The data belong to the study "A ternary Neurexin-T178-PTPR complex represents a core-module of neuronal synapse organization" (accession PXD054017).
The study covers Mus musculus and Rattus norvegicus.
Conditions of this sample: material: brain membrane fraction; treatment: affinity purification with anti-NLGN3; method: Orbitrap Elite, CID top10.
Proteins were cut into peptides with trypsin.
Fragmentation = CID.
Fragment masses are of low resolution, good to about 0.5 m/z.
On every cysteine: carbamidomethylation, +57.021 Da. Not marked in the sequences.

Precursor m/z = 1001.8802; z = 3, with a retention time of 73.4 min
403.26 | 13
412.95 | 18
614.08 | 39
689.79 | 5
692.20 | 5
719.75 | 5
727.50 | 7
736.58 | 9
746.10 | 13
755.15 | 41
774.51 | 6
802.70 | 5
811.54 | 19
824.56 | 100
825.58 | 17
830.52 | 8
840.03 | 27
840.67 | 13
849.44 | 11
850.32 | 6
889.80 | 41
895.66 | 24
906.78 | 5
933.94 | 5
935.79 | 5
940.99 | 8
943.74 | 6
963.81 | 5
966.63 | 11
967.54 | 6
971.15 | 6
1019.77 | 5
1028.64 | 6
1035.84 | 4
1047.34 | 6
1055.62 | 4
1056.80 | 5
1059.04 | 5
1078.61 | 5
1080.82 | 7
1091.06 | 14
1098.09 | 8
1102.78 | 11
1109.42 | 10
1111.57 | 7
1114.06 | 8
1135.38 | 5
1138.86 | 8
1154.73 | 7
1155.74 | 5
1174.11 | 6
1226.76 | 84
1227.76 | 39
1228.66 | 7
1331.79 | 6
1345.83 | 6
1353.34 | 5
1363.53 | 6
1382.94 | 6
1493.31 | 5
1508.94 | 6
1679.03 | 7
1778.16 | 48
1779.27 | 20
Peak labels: 727.50 is y6; 824.56 is y7; 412.95 is y7++; 895.66 is y8; 966.63 is y9; 1226.76 is y11; 614.08 is y11++; 1382.94 is y13; 692.20 is y13++; 736.58 is b7; 906.78 is b9; 1102.78 is b11; 1345.83 is b13; 1508.94 is b14; 755.15 is b14++; 811.54 is b15++; 1679.03 is b16; 840.03 is b16++; 1778.16 is b17; 889.80 is b17++; 1019.77 is b19++; 1091.06 is b21++; 746.10 is b14-H2O++; 802.70 is b15-H2O++; 825.58 is y7 iso1; 967.54 is y9 iso1; 1227.76 is y11 iso1; 1779.27 is b17 iso1
Possible peptides:
  VPLPSEILGPVDQYLGVPYAAPPIGEK(+27.99)R, tentative, 40%